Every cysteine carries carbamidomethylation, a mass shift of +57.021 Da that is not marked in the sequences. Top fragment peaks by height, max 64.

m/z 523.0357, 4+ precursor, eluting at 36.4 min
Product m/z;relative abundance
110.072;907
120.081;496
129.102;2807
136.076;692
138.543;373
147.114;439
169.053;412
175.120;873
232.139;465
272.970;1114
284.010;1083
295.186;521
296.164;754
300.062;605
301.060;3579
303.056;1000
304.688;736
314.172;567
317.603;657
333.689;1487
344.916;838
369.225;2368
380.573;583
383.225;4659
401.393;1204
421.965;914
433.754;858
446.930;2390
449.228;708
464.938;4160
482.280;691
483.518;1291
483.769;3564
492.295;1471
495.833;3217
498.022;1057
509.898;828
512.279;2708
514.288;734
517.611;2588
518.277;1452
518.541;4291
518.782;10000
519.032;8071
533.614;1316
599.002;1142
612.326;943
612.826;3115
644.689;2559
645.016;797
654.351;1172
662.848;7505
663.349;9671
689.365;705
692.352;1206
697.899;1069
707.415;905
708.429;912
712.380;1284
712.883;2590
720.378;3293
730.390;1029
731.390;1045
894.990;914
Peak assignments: 175.120 -> y1+ +R, 492.295 -> y4+ +FGI, 707.415 -> y6+ +SK, 612.326 -> y10++, 662.848 -> y11++ +T, 712.380 -> y12++ +V, 483.518 -> y16++++, 333.689 -> b6++, 383.225 -> b7++ +V, 433.754 -> b8++ +T, 518.541 -> parent-H2O++++, 518.782 -> parent-NH3++++, 110.072 -> H immonium, 120.081 -> F immonium, 519.032 -> parent-NH3++++ 13C, 663.349 -> y11++ 13C
Proposed peptide: TGHKNKVTMTFHSKFGIR
Estimated probability: 0.90
Alternative assignments: none close
Chemical formula: C93H149N29O24S; Theoretical neutral mass: 2088.1051 Da; Mass error: +4.1 ppm; From protein: Cysteine dioxygenase type 1 (CDO1, Q16878); Location: 171-188; Taxon: Homo sapiens; Residues the ladder does not order: T1-G2, H3-K6, M9-H12, S13-K14, F15-I17

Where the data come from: The sample is from Homo sapiens. The digesting enzyme was trypsin. Fragmentation was carried out by HCD.